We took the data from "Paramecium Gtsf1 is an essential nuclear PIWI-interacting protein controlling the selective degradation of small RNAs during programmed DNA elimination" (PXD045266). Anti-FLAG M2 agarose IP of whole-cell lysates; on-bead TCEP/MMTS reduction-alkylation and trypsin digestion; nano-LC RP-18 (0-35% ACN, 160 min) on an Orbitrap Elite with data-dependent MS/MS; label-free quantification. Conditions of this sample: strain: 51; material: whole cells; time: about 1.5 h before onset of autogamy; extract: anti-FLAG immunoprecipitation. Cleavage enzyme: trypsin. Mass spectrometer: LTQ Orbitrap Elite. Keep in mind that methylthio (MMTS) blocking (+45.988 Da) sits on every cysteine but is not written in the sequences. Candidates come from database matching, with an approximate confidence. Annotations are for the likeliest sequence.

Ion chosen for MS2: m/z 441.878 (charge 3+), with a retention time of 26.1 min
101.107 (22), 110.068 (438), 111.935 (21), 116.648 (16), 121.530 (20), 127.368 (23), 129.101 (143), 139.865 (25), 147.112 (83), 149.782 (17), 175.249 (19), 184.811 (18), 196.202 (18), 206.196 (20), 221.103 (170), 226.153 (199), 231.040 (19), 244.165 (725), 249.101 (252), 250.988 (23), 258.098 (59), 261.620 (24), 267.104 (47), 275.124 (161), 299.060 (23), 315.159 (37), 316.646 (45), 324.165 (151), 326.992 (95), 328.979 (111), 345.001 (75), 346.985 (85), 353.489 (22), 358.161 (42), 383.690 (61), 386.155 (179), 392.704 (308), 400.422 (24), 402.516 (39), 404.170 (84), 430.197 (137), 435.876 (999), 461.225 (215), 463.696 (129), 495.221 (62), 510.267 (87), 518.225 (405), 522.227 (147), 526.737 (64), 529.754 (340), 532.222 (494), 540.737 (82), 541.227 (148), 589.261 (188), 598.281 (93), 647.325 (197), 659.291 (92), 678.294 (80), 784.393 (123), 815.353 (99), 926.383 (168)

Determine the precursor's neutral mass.
The expression (m/z − 1.00728) × 3 evaluates to 1322.612 Da.

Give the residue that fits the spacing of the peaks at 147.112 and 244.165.
The peaks are 97.053 apart, matching proline (P) with residue mass 97.053.

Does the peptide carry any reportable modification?
No, nothing to report.

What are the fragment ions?
435.88 (parent-H2O³⁺), 244.17 (y2), 532.22 (b8-NH3²⁺), 529.75 (y8²⁺), 249.10 (b2-NH3), 461.23 (y7²⁺), 226.15 (y2-H2O), 647.33 (y5), 589.26 (b9²⁺), 386.16 (b3-NH3), 926.38 (b7-NH3), 275.12 (int(HH)), 324.17 (y5²⁺), 541.23 (int(HHHE)), 522.23 (b4-H2O), 129.10 (y1-H2O), 463.70 (b7-NH3²⁺), 784.39 (y6), 598.28 (y9²⁺), 659.29 (b5-H2O), 510.27 (y4), 404.17 (int(HHE)), 147.11 (y1), 540.74 (b8²⁺), 383.69 (y6-H2O²⁺), 315.16 (y5-H2O²⁺), 261.62 (b4-H2O²⁺), 101.11 (K immonium)

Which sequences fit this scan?
QHHHHHEHPK
ID confidence: 0.99
Other contenders: none in contention